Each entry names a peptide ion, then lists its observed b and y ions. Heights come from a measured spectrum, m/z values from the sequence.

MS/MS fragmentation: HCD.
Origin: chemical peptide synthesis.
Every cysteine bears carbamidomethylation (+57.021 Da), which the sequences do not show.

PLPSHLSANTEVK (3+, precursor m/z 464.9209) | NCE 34
[
147.113: 100 (y1)
211.144: 60 (b2)
246.181: 39 (y2)
266.648: 14 (b5++)
431.237: 7 (y8++)
459.246: 18 (b9++)
499.767: 55 (y9++)
532.288: 18 (b5)
543.283: 27 (y10++)
590.314: 16 (y5)
591.809: 63 (y11++)
648.351: 19 (y12++)
661.352: 14 (y6)
748.384: 58 (y7)
861.468: 37 (y8)
]

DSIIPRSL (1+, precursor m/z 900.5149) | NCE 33
[
132.102: 1 (y1)
203.066: 3 (b2)
219.134: 1 (y2)
316.150: 22 (b3)
429.234: 5 (b4)
472.288: 32 (y4)
526.287: 3 (b5)
585.372: 5 (y5)
682.388: 11 (b6)
698.456: 3 (y6)
769.420: 5 (b7)
785.488: 100 (y7)
]

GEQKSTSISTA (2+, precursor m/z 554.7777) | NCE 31
[
187.071: 28 (b2)
191.103: 100 (y2)
278.135: 15 (y3)
315.130: 21 (b3)
530.257: 10 (b5)
718.337: 65 (b7)
794.425: 11 (y8)
831.421: 34 (b8)
918.453: 15 (b9)
]

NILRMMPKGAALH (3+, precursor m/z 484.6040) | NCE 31
[
156.077: 100 (y1)
228.134: 11 (b2)
249.163: 6 (b4++)
269.161: 9 (y2)
298.679: 1 (y6++)
314.684: 4 (b5++)
340.198: 5 (y3)
341.218: 1 (b3)
347.206: 20 (y7++)
380.204: 1 (b6++)
411.235: 4 (y4)
412.726: 1 (y8++)
468.257: 41 (y5)
478.246: 1 (y9++)
497.319: 11 (b4)
521.288: 4 (b9++)
556.297: 3 (y10++)
556.807: 4 (b10++)
592.326: 2 (b11++)
596.352: 11 (y6)
612.839: 36 (y11++)
628.360: 19 (b5)
648.868: 4 (b12++)
669.381: 5 (y12++)
693.404: 16 (y7)
759.400: 45 (b6)
824.445: 1 (y8)
856.453: 1 (b7)
984.548: 2 (b8)
1183.644: 1 (b11)
]

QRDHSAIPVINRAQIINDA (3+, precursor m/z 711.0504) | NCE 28
[
205.082: 20 (y2)
319.125: 24 (y3)
404.707: 100 (b7++)
432.209: 6 (y4)
559.309: 6 (b10++)
694.381: 9 (b12++)
729.900: 6 (b13++)
793.929: 35 (b14++)
808.406: 20 (b7)
850.471: 59 (b15++)
907.013: 73 (b16++)
964.035: 28 (b17++)
1014.533: 6 (y9)
1021.548: 6 (b18++)
]

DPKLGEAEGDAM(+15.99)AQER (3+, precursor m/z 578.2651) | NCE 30
[
175.119: 15 (y1)
213.087: 7 (b2)
252.132: 1 (y4++)
304.162: 18 (y2)
320.669: 4 (b6++)
325.650: 13 (y5++)
341.182: 10 (b3)
356.187: 9 (b7++)
361.169: 19 (y6++)
418.682: 2 (y7++)
420.709: 10 (b8++)
432.220: 34 (y3)
447.193: 6 (y8++)
449.219: 8 (b9++)
454.266: 11 (b4)
503.257: 100 (y4)
506.733: 21 (b10++)
511.287: 6 (b5)
511.714: 1 (y9++)
542.251: 11 (b11++)
615.769: 2 (b12++)
640.330: 22 (b6)
650.293: 53 (y5)
651.288: 14 (b13++)
711.367: 40 (b7)
721.330: 36 (y6)
836.357: 15 (y7)
840.410: 14 (b8)
893.378: 39 (y8)
897.431: 20 (b9)
1012.458: 11 (b10)
1022.421: 4 (y9)
1083.495: 8 (b11)
]

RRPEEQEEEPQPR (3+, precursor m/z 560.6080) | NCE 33
[
157.108: 10 (b2++)
175.119: 8 (y1)
249.145: 11 (y4++)
270.156: 20 (b4++)
272.172: 17 (y2)
313.210: 4 (b2)
334.677: 25 (b5++)
398.707: 7 (b6++)
400.230: 3 (y3)
463.228: 24 (b7++)
497.283: 100 (y4)
527.749: 34 (b8++)
539.305: 2 (b4)
592.271: 93 (b9++)
626.326: 22 (y5)
640.797: 8 (b10++)
668.347: 2 (b5)
684.307: 3 (y11++)
704.826: 47 (b11++)
753.353: 3 (b12++)
755.368: 23 (y6)
762.358: 9 (y12++)
884.411: 12 (y7)
1012.469: 9 (y8)
1367.607: 3 (y11)
]

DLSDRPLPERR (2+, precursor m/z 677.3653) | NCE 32
[
175.119: 100 (y1)
316.150: 20 (b3)
331.220: 12 (y2)
462.280: 65 (y7++)
587.278: 9 (b5)
590.309: 15 (b10++)
619.852: 40 (y10++)
767.452: 6 (y6)
1023.511: 15 (b9)
1179.612: 31 (b10)
]